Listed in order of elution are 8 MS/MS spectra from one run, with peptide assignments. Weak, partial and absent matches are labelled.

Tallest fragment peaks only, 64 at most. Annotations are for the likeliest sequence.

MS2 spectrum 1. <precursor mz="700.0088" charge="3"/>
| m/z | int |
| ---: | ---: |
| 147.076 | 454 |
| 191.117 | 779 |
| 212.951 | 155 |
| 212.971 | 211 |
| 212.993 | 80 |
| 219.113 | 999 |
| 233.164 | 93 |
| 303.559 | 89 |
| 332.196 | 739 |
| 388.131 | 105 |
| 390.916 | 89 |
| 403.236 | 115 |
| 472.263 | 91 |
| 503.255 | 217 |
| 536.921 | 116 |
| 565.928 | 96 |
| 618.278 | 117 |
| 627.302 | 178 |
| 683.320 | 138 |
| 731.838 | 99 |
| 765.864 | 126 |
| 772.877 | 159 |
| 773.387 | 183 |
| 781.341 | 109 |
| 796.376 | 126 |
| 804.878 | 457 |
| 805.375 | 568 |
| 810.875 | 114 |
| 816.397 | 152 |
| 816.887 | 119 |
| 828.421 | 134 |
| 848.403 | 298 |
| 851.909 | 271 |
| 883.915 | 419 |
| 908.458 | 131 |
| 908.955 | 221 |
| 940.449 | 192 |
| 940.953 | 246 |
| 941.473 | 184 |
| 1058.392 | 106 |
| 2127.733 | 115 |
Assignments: 147.076 -> y1, 191.117 -> a2, 219.113 -> b2, 332.196 -> b3, 403.236 -> b4, 472.263 -> b5-H2O, 503.255 -> y5, 618.278 -> y6, 627.302 -> y17+++, 683.320 -> y12-NH3++, 772.877 -> y14-CH4SO++, 781.341 -> internal PEHM[Oxidation]NR, 796.376 -> y14-NH3++, 804.878 -> y14++, 805.375 -> y14++ isotope, 816.397 -> y15-CH4SO++, 828.421 -> y8, 848.403 -> y15++, 883.915 -> b16++, 908.458 -> y17-CH4SO++, 908.955 -> y17-CH4SO++ isotope, 940.449 -> y17++, 940.953 -> y17++ isotope
Best hit: AFLASPEHM[Oxidation]NRPIN[Deamidated]GNGKQ
Est. probability: 85%
Other contenders: AFLASPEHM[Oxidation]NRPINGN[Deamidated]GKQ 10%
The doubt is over which residue is modified.
Precursor neutral mass: 2097.005 Da

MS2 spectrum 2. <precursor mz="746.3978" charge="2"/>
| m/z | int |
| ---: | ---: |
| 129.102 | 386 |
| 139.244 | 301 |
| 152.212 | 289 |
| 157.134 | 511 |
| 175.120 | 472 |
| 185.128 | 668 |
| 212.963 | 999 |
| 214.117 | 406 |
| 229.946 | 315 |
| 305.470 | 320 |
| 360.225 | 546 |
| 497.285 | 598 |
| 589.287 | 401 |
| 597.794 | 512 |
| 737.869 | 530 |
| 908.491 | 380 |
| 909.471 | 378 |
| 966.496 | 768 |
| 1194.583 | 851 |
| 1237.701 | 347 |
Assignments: 129.102 -> y1-H2O, 157.134 -> a2, 185.128 -> b2, 214.117 -> internal GGV, 360.225 -> y4, 497.285 -> y5, 589.287 -> y12-NH3++, 597.794 -> y12++, 909.471 -> y9, 966.496 -> y10, 1194.583 -> y12
Best hit: LAINNGPN[Deamidated]SLHGGVK
Est. probability: 60%
Other contenders: LAINN[Deamidated]GPNSLHGGVK 10%; none of these 30%
The doubt is over which residue is modified.
Precursor neutral mass: 1490.781 Da

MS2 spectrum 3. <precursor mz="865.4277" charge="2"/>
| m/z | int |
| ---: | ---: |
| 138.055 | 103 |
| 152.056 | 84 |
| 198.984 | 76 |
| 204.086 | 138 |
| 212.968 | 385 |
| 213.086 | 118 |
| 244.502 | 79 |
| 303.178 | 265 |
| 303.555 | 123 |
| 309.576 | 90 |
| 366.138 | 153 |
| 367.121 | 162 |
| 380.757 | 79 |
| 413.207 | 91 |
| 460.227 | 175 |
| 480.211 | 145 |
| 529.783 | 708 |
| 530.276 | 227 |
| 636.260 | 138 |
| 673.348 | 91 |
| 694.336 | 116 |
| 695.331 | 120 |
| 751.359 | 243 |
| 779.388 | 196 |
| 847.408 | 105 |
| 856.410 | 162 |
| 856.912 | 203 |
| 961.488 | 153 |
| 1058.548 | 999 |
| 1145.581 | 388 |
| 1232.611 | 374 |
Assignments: 213.086 -> internal PD, 366.138 -> b4-H2O, 367.121 -> b4-NH3, 460.227 -> y5, 480.211 -> b5-NH3, 529.783 -> y11++, 673.348 -> y14++, 694.336 -> y7, 751.359 -> y8, 779.388 -> y16++, 856.410 -> precursor-NH3++, 856.912 -> precursor-NH3++ isotope, 961.488 -> y10, 1058.548 -> y11, 1145.581 -> y12, 1232.611 -> y13
Best hit: NGPDLSSPPLGPHGGNGR as its M+1 isotope
Est. probability: 98%
Precursor neutral mass: 1728.841 Da (M+1 peak)

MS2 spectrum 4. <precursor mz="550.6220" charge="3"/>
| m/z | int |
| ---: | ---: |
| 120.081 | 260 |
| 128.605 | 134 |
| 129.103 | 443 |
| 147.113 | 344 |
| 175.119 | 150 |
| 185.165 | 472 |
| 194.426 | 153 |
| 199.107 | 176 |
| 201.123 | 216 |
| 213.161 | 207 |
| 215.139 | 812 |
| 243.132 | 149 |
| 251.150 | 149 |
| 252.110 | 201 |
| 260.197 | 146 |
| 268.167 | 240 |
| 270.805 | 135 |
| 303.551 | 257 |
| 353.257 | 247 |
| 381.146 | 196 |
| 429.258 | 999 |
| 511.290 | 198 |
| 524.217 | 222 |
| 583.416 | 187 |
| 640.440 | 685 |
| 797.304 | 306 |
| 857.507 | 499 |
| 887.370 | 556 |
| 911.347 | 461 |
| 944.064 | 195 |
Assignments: 129.103 -> y1-H2O, 147.113 -> y1, 252.110 -> b2, 260.197 -> y2, 268.167 -> internal GPL, 381.146 -> b3, 524.217 -> b4, 583.416 -> y5, 640.440 -> y6, 797.304 -> b7, 911.347 -> b8
Best hit: HNEE[Methyl]TGDNVGPLIIK
Est. probability: 60%
Other contenders: HNE[Methyl]ETGDNVGPLIIK 25%; none of these 15%
The doubt is over which residue is modified.
Precursor neutral mass: 1648.844 Da

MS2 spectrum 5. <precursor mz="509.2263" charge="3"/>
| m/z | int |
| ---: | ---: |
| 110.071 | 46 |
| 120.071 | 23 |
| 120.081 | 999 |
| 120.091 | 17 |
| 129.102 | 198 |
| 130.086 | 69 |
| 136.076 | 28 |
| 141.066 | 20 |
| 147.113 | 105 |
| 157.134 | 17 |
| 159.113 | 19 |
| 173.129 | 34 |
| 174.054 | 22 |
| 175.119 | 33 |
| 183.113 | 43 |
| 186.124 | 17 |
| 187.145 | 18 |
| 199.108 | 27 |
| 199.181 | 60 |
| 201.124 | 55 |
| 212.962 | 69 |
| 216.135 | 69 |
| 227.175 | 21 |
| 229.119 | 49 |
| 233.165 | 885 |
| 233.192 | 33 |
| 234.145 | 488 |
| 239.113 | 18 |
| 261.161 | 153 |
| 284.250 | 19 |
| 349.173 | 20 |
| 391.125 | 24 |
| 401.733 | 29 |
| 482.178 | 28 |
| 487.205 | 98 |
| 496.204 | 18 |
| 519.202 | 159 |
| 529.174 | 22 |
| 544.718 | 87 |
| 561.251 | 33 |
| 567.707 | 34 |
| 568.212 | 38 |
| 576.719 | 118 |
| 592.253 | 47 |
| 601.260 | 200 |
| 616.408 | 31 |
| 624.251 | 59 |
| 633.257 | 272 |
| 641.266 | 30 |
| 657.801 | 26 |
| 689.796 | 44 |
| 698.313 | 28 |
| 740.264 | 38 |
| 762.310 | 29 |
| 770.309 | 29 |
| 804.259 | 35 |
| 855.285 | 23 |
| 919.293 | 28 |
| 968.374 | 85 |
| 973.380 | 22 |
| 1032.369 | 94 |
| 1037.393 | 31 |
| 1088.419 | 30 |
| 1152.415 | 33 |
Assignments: 110.071 -> immonium H, 120.081 -> immonium F, 129.102 -> y1-H2O, 130.086 -> y1-NH3, 147.113 -> y1, 199.181 -> internal IL-CO, 201.124 -> internal LD-CO, 216.135 -> y2-H2O, 227.175 -> internal IL, 229.119 -> internal LD, 233.165 -> a2, 234.145 -> y2, 261.161 -> b2, 349.173 -> y3, 391.125 -> internal DGW[Dioxidation], 482.178 -> y7-NH3++, 487.205 -> y8-CH4SO++, 496.204 -> y4, 519.202 -> y8++, 529.174 -> internal HEM[Oxidation]D, 544.718 -> y9-CH4SO++, 561.251 -> y5-CH4SO, 567.707 -> y9-H2O++, 568.212 -> y9-NH3++, 576.719 -> y9++, 601.260 -> y10-CH4SO++, 624.251 -> y10-H2O++, 633.257 -> y10++, 657.801 -> y11-CH4SO++, 689.796 -> y11++, 698.313 -> y6-CH4SO, 762.310 -> y6, 1037.393 -> y8, 1152.415 -> y9
Best hit: FILDGW[Dioxidation]HEM[Oxidation]DSK
Est. probability: 85%
Other contenders: none of these 15%
Precursor neutral mass: 1524.657 Da

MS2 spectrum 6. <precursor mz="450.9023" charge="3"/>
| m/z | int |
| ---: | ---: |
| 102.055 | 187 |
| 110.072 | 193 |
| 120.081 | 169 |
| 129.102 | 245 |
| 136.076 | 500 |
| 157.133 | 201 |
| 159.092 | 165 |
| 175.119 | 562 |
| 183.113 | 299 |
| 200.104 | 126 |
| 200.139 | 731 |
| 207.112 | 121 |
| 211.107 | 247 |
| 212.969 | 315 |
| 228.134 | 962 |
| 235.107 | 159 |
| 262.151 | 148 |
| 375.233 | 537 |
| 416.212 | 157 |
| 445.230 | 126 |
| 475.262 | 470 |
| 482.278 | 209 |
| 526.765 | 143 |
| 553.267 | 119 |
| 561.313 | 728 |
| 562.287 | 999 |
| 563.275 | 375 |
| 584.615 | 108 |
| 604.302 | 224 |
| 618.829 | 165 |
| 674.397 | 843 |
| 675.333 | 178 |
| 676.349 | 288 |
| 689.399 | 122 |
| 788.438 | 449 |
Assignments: 102.055 -> immonium E, 175.119 -> y1, 200.139 -> a2, 211.107 -> b2-NH3, 228.134 -> b2, 445.230 -> precursor-NH3+++, 475.262 -> y4, 526.765 -> y9++, 562.287 -> y10++, 563.275 -> b5, 604.302 -> y5, 618.829 -> y11++, 675.333 -> y6, 788.438 -> y7
Best hit: NLALELAESNVR and a sodium ion in place of a proton (+21.982 Da), position not fixed by the fragments
Est. probability: 90%
Precursor neutral mass: 1349.685 Da

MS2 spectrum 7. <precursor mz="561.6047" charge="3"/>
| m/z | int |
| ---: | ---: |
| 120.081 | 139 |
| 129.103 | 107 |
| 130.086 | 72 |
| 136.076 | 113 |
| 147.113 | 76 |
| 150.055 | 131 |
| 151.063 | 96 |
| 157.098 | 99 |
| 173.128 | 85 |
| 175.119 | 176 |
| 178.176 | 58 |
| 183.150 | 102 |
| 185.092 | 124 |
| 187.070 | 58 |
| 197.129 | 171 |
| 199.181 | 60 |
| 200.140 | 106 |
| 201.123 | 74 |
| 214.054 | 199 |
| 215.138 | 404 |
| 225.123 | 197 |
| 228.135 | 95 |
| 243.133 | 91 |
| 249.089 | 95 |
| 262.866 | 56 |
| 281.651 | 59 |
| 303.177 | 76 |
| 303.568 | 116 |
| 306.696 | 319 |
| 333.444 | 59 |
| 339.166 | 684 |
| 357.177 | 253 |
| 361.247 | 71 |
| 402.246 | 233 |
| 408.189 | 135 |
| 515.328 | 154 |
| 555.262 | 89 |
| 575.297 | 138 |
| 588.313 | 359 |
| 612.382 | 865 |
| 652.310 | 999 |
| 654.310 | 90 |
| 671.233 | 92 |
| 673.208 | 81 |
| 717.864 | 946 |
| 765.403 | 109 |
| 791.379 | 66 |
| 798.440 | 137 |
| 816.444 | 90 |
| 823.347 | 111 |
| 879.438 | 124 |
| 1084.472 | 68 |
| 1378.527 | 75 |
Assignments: 175.119 -> y1, 185.092 -> b2-CH4SO, 249.089 -> b2, 303.177 -> y2, 306.696 -> y5++, 402.246 -> y3, 515.328 -> y4, 575.297 -> y10++, 612.382 -> y5, 671.233 -> b6, 717.864 -> y13++, 791.379 -> y14++, 798.440 -> y7
Best hit: TM[Oxidation]GIDDLTGEPLVQR, carrying a sodium ion in place of a proton (+21.982 Da) at an undetermined site
Est. probability: 90%
Precursor neutral mass: 1681.792 Da

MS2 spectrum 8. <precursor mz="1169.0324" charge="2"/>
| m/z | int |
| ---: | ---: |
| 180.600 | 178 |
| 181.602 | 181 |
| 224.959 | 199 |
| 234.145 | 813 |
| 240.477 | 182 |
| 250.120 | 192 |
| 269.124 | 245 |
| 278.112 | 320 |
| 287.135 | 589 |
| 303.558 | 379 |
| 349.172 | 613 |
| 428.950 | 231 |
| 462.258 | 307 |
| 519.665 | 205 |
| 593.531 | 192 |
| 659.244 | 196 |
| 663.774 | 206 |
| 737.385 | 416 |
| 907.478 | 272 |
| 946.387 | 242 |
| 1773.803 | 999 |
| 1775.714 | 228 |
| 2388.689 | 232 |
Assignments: 234.145 -> y2, 250.120 -> internal NY-CO, 269.124 -> b3-H2O, 278.112 -> internal NY, 287.135 -> b3, 349.172 -> y3, 462.258 -> y4, 737.385 -> y6, 907.478 -> y8, 946.387 -> b9-H2O, 1773.803 -> y16
Best hit: ATNYNPSSESTDYGIFQIN[Deamidated]SK
Est. probability: 90%
Precursor neutral mass: 2336.050 Da

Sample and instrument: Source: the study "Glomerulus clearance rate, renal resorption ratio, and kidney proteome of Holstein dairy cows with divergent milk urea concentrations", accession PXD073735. Sample source (organism): Bos taurus. The sample: strain: German Holstein; material: kidney cortex and medulla; medium: total mixed ration, 15% crude protein. The enzyme used for digestion was trypsin. Mass spectrometer used: Q Exactive HF.